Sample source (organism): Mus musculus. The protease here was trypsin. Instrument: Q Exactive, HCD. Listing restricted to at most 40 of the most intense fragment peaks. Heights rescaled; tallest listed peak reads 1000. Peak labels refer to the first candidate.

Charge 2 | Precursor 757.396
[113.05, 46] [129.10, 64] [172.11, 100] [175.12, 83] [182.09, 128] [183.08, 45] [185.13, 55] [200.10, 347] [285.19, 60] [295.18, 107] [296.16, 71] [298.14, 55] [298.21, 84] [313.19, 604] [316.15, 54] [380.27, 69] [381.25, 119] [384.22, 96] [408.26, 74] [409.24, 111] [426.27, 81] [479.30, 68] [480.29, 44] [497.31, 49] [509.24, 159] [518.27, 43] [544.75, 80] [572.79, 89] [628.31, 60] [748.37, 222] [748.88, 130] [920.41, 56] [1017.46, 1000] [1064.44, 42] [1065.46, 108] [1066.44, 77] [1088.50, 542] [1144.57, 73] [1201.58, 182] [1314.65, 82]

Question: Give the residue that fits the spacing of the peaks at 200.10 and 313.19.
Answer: The residue matching the gap of 113.09 is leucine or isoleucine (L/I), residue mass 113.08.

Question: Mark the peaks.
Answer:
a2	172.11
y1	175.12
b2-H2O	182.09
b2-NH3	183.08
internal AL	185.13
b2	200.10
a3	285.19
b3-H2O	295.18
b3-NH3	296.16
internal ALI	298.21
b3	313.19
b4-H2O	408.26
b4-NH3	409.24
b4	426.27
b5-H2O	479.30
b5-NH3	480.29
b5	497.31
y9++	509.24
y4	518.27
y10++	544.75
y6	748.37
precursor-NH3++	748.88
y8	920.41
y9	1017.46
y10	1088.50
y11	1201.58
y12	1314.65

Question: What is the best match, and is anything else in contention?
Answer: QALIAPGDTESQQR, probability 0.90

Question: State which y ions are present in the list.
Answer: y1, y4, y6, y8, y9, y10, y11 and y12.

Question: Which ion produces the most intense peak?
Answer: m/z 1017.46 is assigned as y9, that is, the last 9 residues (PGDTESQQR), charge 1+.

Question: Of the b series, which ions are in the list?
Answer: b2, b3, b4 and b5.